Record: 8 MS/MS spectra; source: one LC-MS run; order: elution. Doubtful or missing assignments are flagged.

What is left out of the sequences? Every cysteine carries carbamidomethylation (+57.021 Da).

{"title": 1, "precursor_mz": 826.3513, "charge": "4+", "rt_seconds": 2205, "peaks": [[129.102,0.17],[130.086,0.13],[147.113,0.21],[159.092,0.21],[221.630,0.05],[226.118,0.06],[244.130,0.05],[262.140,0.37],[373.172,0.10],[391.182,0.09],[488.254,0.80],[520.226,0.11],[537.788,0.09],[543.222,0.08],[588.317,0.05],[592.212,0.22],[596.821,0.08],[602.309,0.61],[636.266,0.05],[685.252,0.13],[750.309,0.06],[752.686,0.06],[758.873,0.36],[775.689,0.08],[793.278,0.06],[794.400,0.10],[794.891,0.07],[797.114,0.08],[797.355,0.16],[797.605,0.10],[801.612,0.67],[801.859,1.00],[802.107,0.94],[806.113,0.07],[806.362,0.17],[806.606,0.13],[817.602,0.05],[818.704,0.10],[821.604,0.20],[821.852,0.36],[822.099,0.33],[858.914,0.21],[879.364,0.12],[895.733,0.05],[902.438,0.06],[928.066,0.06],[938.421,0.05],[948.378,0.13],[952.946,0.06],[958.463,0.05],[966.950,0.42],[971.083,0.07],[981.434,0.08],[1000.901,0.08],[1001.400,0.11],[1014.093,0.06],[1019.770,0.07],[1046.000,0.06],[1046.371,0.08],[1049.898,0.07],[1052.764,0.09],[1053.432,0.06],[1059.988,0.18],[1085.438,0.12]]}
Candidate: RREFITGDVEPTDAESEWHS(ph)ETEEEDK with an M+1 precursor (prob. 95%)
Elemental formula: C135H202N37O58P; Backbone bonds with an ion: 17 of 26; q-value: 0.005; Order not fixed by the main ion series: R1-E3, F4-D8, P11-D13, T22-E23
Fragment matches: 129.102 (y1-H2O), 130.086 (y1-NH3), 147.113 (y1), 159.092 (imm. W), 221.630 (b3 2+), 244.130 (y2-H2O), 262.140 (y2), 373.172 (y3-H2O), 391.182 (y3), 488.254 (b8 2+), 520.226 (y4), 537.788 (b9 2+), 543.222 (y9-H3PO4 2+), 592.212 (y9 2+), 602.309 (b10 2+), 636.266 (y10-H3PO4 2+), 685.252 (y10 2+), 750.309 (y6), 752.686 (b19 3+), 758.873 (b13 2+), 793.278 (y12 2+), 794.400 (b14 2+), 801.612 (p-H3PO4 4+), 801.859 (p-H3PO4 4+ isotope), 802.107 (p-H3PO4 4+ 2nd isotope), 821.604 (p-H2O 4+), 821.852 (p-NH3 4+), 822.099 (p-NH3 4+ isotope), 858.914 (b15 2+), 879.364 (y7), 902.438 (b16 2+), 928.066 (b23 3+), 948.378 (y8-H3PO4), 958.463 (b8-NH3), 966.950 (b17 2+), 971.083 (b24 3+), 1000.901 (y17-H3PO4 2+), 1001.400 (y17-H3PO4 2+ isotope), 1014.093 (b25 3+), 1046.371 (y8), 1049.898 (y17 2+), 1059.988 (b18 2+), 1085.438 (y9-H3PO4)

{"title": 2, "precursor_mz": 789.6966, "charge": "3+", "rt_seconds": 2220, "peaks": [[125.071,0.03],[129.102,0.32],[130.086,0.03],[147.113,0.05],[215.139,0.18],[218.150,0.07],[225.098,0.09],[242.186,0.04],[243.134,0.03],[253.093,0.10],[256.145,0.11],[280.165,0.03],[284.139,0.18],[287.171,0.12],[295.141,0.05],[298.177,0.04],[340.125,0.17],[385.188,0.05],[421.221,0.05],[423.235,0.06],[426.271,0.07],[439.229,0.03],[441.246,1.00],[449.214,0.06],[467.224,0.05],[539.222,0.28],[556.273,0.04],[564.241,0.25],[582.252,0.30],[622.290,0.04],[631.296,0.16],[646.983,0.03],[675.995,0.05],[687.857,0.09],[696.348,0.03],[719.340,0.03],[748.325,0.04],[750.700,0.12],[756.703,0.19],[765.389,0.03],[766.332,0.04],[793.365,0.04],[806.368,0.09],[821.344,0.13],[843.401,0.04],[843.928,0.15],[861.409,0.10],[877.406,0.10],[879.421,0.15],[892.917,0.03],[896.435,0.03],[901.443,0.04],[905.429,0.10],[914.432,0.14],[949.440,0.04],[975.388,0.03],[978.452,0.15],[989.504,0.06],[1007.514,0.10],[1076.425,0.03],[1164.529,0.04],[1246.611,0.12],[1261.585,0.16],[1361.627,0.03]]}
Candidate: EISHDPSLKPWTASYDPGS(ph)AK with an M+1 precursor (prob. 99%)
Elemental formula: C102H153N26O37P; Backbone bonds with an ion: 11 of 20; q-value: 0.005; Order not fixed by the main ion series: E1-I2, S3-H4, P6-S7, P10-W11, A13-D16, P17-S19
Fragment matches: 129.102 (y1-H2O), 130.086 (y1-NH3), 147.113 (y1), 215.139 (a2), 218.150 (y2), 225.098 (int(SH)), 242.186 (int(LK)), 243.134 (b2), 253.093 (int(HD)), 256.145 (int(PW-CO)), 280.165 (int(PSL-H2O)), 284.139 (int(PW)), 287.171 (y3-H3PO4), 298.177 (int(PSL)), 340.125 (int(SHD)), 385.188 (int(PWT)), 426.271 (int(PSLK)), 439.229 (a4), 441.246 (y5-H3PO4), 449.214 (b4-H2O), 467.224 (b4), 539.222 (y5), 556.273 (y6-H3PO4), 564.241 (b5-H2O), 582.252 (b5), 631.296 (y12-H3PO4 2+), 696.348 (b12 2+), 719.340 (y7-H3PO4), 748.325 (b7-H2O), 756.703 (p-H3PO4 3+), 766.332 (b7), 806.368 (y8-H3PO4), 843.928 (y16-H3PO4 2+), 861.409 (b8-H2O), 877.406 (y9-H3PO4), 879.421 (b8), 892.917 (y16 2+), 901.443 (y17-H3PO4 2+), 905.429 (b16-H2O 2+), 914.432 (b16 2+), 975.388 (y9), 978.452 (y10-H3PO4), 989.504 (b9-H2O), 1007.514 (b9), 1076.425 (y10), 1164.529 (y11-H3PO4), 1261.585 (y12-H3PO4)

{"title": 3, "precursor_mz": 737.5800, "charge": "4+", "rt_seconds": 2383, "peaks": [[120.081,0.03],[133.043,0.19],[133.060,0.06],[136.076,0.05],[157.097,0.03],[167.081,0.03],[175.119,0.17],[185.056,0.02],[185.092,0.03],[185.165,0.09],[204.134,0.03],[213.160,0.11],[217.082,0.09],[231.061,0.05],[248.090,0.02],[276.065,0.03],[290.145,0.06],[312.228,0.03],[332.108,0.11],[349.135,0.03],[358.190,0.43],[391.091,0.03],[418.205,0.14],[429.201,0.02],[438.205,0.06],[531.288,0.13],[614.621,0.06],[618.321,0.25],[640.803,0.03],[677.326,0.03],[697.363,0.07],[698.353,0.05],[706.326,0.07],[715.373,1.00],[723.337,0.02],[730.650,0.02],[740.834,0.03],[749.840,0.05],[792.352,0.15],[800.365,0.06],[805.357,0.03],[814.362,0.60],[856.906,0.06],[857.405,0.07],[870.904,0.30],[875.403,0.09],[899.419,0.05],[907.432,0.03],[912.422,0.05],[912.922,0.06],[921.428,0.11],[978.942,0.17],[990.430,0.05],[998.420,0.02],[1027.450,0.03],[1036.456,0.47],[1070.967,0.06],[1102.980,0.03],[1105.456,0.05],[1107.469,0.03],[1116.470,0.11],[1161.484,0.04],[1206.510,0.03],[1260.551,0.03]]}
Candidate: IYERDDFRGQMSEITDDCPSLQDR with an M+1 precursor (prob. 99%)
Elemental formula: C121H188N36O46S2; Backbone bonds with an ion: 16 of 23; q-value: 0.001; Order not fixed by the main ion series: I1-D5, F7-Q10
Fragment matches: 120.081 (imm. F), 133.043 (imm. C(cam)), 136.076 (imm. Y), 157.097 (int(PS-CO)), 167.081 (int(PS-H2O)), 175.119 (y1), 185.092 (int(PS)), 217.082 (int(SE)), 231.061 (int(DD)), 276.065 (int(DC)), 290.145 (y2), 332.108 (int(TDD)), 358.190 (y6 2+), 391.091 (int(DDC)), 418.205 (y3), 429.201 (y7-H2O 2+), 438.205 (y7 2+), 531.288 (y4), 614.621 (b15 3+), 618.321 (y5), 640.803 (b10 2+), 677.326 (b5), 697.363 (y6-H2O), 698.353 (y6-NH3), 706.326 (b11 2+), 715.373 (y6), 740.834 (b12-H2O 2+), 749.840 (b12 2+), 792.352 (b6), 805.357 (b13-H2O 2+), 814.362 (b13 2+), 870.904 (b14 2+), 875.403 (y7), 912.422 (b15-H2O 2+), 912.922 (b15-NH3 2+), 921.428 (b15 2+), 978.942 (b16 2+), 990.430 (y8), 1027.450 (b17-H2O 2+), 1036.456 (b17 2+), 1105.456 (y9), 1107.469 (b18-H2O 2+), 1116.470 (b18 2+), 1206.510 (y10)

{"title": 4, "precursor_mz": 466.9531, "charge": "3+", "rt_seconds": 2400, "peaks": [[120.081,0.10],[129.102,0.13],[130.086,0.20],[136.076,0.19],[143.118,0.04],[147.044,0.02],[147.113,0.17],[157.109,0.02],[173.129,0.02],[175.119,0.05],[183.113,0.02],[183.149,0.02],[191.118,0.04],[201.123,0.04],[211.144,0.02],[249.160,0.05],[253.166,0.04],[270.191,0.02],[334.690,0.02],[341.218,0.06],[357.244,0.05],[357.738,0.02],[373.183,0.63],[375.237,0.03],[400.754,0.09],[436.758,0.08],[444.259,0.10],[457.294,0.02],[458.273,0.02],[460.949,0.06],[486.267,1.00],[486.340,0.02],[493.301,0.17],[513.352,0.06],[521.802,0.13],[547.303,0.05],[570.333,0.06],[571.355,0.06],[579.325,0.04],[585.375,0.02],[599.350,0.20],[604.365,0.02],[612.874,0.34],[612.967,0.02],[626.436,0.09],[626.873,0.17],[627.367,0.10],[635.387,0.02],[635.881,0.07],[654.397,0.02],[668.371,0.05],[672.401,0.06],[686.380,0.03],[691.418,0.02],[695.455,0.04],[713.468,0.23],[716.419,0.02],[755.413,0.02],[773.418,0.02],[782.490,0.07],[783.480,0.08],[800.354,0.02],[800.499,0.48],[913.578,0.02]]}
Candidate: RTDLLSSLRPIK (prob. 75%); or another sequence or form (prob. 25%)
Fragment matches: 129.102 (y1-H2O), 130.086 (y1-NH3), 147.113 (y1), 173.129 (int(LS-CO)), 183.113 (int(LS-H2O)), 183.149 (int(PI-CO)), 201.123 (int(LS)), 211.144 (int(PI)), 270.191 (int(LR)), 334.690 (b6-H2O 2+), 357.244 (y3), 373.183 (b3), 400.754 (y7 2+), 444.259 (int(SSLR)), 457.294 (y8 2+), 458.273 (a4), 460.949 (p-H2O 3+), 486.267 (b4), 513.352 (y4), 521.802 (b9 2+), 570.333 (b10 2+), 571.355 (y10 2+), 599.350 (b5), 612.874 (y11-H2O 2+), 626.436 (y5), 626.873 (b11 2+), 668.371 (b6-H2O), 686.380 (b6), 695.455 (y6-H2O), 713.468 (y6), 755.413 (b7-H2O), 773.418 (b7), 782.490 (y7-H2O), 783.480 (y7-NH3), 800.499 (y7), 913.578 (y8)

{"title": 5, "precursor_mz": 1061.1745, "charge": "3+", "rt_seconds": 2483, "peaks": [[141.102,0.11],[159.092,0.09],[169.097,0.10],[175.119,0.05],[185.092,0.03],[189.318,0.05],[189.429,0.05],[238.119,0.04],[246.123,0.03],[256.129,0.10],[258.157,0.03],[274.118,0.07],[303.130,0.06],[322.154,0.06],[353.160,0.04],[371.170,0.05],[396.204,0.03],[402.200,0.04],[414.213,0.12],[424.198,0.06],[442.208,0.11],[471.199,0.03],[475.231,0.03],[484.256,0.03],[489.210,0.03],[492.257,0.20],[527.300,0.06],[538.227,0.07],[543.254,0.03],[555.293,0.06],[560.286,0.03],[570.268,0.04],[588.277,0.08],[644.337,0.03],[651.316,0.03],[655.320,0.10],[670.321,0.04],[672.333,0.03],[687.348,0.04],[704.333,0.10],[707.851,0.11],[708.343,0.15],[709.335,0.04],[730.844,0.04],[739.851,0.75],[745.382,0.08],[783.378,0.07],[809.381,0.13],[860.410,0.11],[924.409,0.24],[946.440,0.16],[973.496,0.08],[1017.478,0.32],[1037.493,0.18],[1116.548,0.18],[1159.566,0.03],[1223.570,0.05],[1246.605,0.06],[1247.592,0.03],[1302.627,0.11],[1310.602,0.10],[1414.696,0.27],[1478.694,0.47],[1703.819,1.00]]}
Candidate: unknown

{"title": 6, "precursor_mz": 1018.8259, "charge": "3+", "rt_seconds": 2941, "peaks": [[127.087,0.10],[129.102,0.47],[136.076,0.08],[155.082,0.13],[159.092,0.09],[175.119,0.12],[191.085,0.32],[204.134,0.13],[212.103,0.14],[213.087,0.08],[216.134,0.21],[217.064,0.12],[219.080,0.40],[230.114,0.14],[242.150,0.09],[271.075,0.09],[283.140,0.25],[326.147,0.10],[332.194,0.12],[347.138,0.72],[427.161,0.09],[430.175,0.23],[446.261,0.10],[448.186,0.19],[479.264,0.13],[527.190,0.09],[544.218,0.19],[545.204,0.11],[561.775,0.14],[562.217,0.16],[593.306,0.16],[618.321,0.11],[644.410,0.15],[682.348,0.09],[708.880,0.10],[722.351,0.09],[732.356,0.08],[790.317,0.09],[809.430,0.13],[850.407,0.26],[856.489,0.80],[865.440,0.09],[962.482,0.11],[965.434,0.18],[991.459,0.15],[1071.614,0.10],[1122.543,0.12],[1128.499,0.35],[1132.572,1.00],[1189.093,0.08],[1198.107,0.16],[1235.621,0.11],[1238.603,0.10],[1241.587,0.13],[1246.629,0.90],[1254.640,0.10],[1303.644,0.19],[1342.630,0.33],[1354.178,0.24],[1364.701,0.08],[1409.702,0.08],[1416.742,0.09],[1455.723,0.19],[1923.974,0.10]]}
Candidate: M(ox)AQTNPMPGSVGPWKITIYDQENFQGK with an M+1 precursor (prob. 99%)
Elemental formula: C135H205N35O42S2; Backbone bonds with an ion: 18 of 26; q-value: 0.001; Order not fixed by the main ion series: M1-A2, P8-V11, G12-K15, G26-K27
Fragment matches: 129.102 (y1-H2O), 136.076 (imm. Y), 155.082 (b2-CH4SO), 159.092 (imm. W), 191.085 (a2), 204.134 (y2), 212.103 (int(NP)), 219.080 (b2), 230.114 (int(QT)), 283.140 (b3-CH4SO), 332.194 (y3), 347.138 (b3), 430.175 (b4-H2O), 448.186 (b4), 479.264 (y4), 544.218 (b5-H2O), 545.204 (b5-NH3), 593.306 (y5), 722.351 (y6), 790.317 (b7), 850.407 (y7), 962.482 (y16 2+), 965.434 (y8), 1128.499 (y9), 1132.572 (y20 2+), 1189.093 (y21-H2O 2+), 1198.107 (y21 2+), 1241.587 (y10), 1246.629 (y22 2+), 1303.644 (y23 2+), 1342.630 (y11), 1354.178 (y24 2+), 1409.702 (y25-NH3 2+), 1455.723 (y12), 1923.974 (y16)

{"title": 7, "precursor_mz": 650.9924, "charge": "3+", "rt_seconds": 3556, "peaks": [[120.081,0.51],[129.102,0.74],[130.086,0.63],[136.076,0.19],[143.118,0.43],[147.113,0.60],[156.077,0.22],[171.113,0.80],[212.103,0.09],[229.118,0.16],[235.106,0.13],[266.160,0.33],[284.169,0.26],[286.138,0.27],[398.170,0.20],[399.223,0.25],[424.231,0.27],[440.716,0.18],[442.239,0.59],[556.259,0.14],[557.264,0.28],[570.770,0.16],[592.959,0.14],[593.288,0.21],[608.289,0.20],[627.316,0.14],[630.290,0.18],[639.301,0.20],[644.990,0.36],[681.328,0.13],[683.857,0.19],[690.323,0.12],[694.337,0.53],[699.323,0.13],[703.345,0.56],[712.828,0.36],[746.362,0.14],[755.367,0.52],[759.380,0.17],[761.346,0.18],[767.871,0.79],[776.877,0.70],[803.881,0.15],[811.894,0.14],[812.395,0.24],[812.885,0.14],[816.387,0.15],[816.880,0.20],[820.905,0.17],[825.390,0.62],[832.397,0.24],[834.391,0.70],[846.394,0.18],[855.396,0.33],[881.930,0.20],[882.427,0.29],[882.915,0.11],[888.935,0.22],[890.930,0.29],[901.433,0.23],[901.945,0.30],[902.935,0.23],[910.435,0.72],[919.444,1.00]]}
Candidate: not identified

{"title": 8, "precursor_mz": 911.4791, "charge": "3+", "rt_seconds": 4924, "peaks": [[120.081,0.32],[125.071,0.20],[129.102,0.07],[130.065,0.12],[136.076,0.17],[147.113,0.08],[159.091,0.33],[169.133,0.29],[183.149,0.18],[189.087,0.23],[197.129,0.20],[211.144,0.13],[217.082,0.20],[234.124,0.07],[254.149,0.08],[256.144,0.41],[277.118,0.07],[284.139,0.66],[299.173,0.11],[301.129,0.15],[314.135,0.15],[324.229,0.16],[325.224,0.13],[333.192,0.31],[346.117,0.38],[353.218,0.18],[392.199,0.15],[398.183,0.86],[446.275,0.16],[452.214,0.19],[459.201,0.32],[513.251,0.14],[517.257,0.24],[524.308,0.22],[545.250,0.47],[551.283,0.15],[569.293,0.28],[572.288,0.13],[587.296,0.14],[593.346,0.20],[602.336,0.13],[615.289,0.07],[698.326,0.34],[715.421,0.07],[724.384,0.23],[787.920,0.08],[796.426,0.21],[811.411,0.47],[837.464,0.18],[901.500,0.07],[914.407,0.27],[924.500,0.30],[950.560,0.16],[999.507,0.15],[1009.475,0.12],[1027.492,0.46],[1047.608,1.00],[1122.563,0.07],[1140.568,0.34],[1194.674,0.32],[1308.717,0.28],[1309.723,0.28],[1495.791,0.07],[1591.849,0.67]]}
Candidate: SEPVGVCGQIIPWNFPLLMFLWK with an M+1 precursor (prob. 99%)
Elemental formula: C132H195N29O30S2; Backbone bonds with an ion: 16 of 22; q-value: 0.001; Order not fixed by the main ion series: S1-E2, V4-V6, C7-Q9, P12-W13
Fragment matches: 120.081 (imm. F), 129.102 (y1-H2O), 147.113 (y1), 159.091 (imm. W), 169.133 (int(PV-CO)), 183.149 (int(IP-CO)), 189.087 (a2), 197.129 (int(PV)), 211.144 (int(IP)), 217.082 (b2), 254.149 (int(PVG)), 256.144 (int(PW-CO)), 284.139 (int(PW)), 299.173 (int(GQI)), 301.129 (int(WN)), 314.135 (b3), 324.229 (int(IIP)), 333.192 (y2), 346.117 (int(CGQ)), 353.218 (int(PVGV)), 392.199 (int(LMF)), 398.183 (int(PWN)), 446.275 (y3), 452.214 (b5-H2O), 459.201 (int(CGQI)), 513.251 (int(PVGVC)), 524.308 (y8 2+), 545.250 (int(PWNF)), 551.283 (b6-H2O), 569.293 (b6), 593.346 (y4), 602.336 (int(PLLMF)), 715.421 (int(PLLMFL)), 724.384 (y5), 787.920 (y12-NH3 2+), 796.426 (y12 2+), 837.464 (y6), 914.407 (b9), 950.560 (y7), 1009.475 (b10-H2O), 1027.492 (b10), 1047.608 (y8), 1122.563 (b11-H2O), 1140.568 (b11), 1194.674 (y9), 1308.717 (y10), 1309.723 (y10 isotope), 1591.849 (y12)

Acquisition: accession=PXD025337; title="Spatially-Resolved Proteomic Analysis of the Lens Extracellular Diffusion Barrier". The sample material stems from Bos taurus. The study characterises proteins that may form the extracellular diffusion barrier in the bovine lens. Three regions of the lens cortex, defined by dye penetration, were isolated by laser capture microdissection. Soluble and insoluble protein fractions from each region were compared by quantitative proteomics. Conditions of this sample: material: lens cortex (laser capture microdissected). Digestion was done with trypsin. Fragmentation was carried out by HCD, with Q Exactive Plus as the instrument.